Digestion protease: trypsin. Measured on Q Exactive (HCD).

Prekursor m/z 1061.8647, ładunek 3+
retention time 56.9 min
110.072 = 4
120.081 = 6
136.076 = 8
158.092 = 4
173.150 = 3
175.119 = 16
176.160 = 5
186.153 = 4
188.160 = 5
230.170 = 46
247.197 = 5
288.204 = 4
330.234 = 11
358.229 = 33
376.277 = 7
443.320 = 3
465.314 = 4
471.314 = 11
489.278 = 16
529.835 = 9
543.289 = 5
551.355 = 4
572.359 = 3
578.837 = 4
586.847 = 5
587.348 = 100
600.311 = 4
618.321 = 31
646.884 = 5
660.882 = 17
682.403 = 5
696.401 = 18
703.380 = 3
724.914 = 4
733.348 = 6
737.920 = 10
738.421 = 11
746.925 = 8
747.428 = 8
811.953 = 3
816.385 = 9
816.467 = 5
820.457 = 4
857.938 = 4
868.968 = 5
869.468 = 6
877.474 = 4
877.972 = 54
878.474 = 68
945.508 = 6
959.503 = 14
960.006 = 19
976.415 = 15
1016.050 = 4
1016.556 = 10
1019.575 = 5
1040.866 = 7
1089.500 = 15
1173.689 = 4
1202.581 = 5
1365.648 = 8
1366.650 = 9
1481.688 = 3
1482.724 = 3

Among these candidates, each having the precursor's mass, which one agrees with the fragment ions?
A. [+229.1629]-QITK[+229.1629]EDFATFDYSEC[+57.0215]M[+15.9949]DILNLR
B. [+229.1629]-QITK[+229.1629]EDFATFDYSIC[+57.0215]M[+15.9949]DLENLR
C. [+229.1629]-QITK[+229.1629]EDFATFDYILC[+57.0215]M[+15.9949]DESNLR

C, that is, [+229.1629]-QITK[+229.1629]EDFATFDYILC[+57.0215]M[+15.9949]DESNLR. b and y ions matched to peaks: 15 for A, 15 for B and 19 for C.

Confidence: confident, 99%
Fragment annotation: b6 2+ = 587.348 | b11 2+ isotope = 878.474 | b11 2+ = 877.972 | intact tag = 230.170 | b1 = 358.229 | y5 = 618.321 | b12 2+ isotope = 960.006 | b8 2+ = 696.401 | b7 2+ = 660.882 | y4 = 489.278 | y1 = 175.119 | y8-CH4SO = 976.415 | y9-CH4SO = 1089.500 | b12 2+ = 959.503 | b2 = 471.314 | b9-H2O 2+ isotope = 738.421 | a1 = 330.234 | b9-H2O 2+ = 737.920 | b13 2+ isotope = 1016.556 | b5 2+ = 529.835 | y7-CH4SO = 816.385 | y11-CH4SO isotope = 1366.650 | immonium Y = 136.076 | b9 2+ isotope = 747.428 | y11-CH4SO = 1365.648 | b9 2+ = 746.925 | immonium F = 120.081 | b11-H2O 2+ isotope = 869.468 | y6 = 733.348 | b11-H2O 2+ = 868.968 | y10-CH4SO = 1202.581 | y1-NH3 = 158.092 | y5-H2O = 600.311 | y2 = 288.204 | b4 2+ = 465.314 | b13 2+ = 1016.050 | b10 2+ = 820.457 | b6 = 1173.689 | b6-NH3 2+ = 578.837 | b10-NH3 2+ = 811.953 | int(TK[+229.1629]ED) = 703.380 | a2 = 443.320 | b3 = 572.359